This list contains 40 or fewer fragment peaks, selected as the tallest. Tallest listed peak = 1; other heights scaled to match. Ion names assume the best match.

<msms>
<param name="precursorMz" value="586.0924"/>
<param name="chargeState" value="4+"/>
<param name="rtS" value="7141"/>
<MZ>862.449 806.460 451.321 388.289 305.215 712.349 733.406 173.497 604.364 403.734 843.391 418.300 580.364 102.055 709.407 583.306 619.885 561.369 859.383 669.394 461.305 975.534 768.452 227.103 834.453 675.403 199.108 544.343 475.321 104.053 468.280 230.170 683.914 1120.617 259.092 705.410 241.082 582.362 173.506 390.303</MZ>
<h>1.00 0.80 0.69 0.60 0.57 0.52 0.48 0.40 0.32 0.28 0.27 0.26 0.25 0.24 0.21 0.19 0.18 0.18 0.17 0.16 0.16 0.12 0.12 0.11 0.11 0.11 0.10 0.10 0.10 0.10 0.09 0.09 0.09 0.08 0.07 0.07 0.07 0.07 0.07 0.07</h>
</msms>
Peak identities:
| m/z | ion |
|---|---|
| 862.449 | b5 |
| 806.460 | y4 |
| 451.321 | y1 |
| 305.215 | whole tag |
| 733.406 | b4 |
| 604.364 | b3 |
| 403.734 | y4++ |
| 418.300 | b1 |
| 580.364 | y2 |
| 102.055 | imm. E |
| 709.407 | y3 |
| 619.885 | y5++ |
| 561.369 | internal QK(+304.21) |
| 975.534 | b6 |
| 768.452 | b8++ |
| 227.103 | internal PE |
| 834.453 | a5 |
| 675.403 | y6-NH3++ |
| 199.108 | internal PE-CO |
| 475.321 | b2 |
| 683.914 | y6++ |
| 259.092 | internal EE |
| 705.410 | a4 |
| 241.082 | internal EE-H2O |
| 390.303 | a1 |
Candidates, best first:
* (+304.21)-IGEEEIQK(+304.21)PEEK(+304.21), confident
Formula: C85[13C]21H176N18[15N]6O33
Precursor mass error: +2.0 ppm
Matched intensity: 68%
Bond coverage: 11 of 11
Protein match: Splicing factor 3A subunit 1 (Sf3a1, Q8K4Z5)
Measured neutral mass: 2340.340 Da
Residues whose order the peaks leave open: none

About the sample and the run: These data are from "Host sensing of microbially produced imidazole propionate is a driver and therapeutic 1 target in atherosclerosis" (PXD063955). Sample species: Mus musculus. The digest was prepared with trypsin. Note that the data were acquired on Orbitrap Fusion with HCD fragmentation.